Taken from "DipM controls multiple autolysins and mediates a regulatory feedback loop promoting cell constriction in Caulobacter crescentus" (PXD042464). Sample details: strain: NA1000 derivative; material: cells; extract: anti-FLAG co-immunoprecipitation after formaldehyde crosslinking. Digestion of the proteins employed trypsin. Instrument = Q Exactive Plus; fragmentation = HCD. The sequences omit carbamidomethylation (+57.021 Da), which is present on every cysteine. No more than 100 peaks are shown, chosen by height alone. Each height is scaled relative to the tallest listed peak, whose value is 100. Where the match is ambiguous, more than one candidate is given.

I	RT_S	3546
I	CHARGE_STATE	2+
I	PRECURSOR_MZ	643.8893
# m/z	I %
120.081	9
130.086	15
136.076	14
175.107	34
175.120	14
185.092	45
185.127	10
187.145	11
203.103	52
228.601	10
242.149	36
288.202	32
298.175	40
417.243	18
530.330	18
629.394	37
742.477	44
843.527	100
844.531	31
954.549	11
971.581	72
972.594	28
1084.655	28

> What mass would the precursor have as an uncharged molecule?
Subtract 1.00728 from the m/z and multiply the result by 2: 1285.764 Da.

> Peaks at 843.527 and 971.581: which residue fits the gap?
The residue mass of glutamine (Q) is 128.059, which matches the gap of 128.054.

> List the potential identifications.
TTLQTLVIELR
Assignment confidence: confident
Alternatives: none in contention

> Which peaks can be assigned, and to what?
175.107 = a2, 175.120 = y1, 185.092 = b2-H2O, 203.103 = b2, 242.149 = internal LQ, 288.202 = y2, 298.175 = b3-H2O, 417.243 = y3, 530.330 = y4, 629.394 = y5, 742.477 = y6, 843.527 = y7, 844.531 = y7 isotope, 954.549 = y8-NH3, 971.581 = y8, 1084.655 = y9

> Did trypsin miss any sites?
Zero.

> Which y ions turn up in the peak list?
y1, y2, y3, y4, y5, y6, y7, y8 and y9.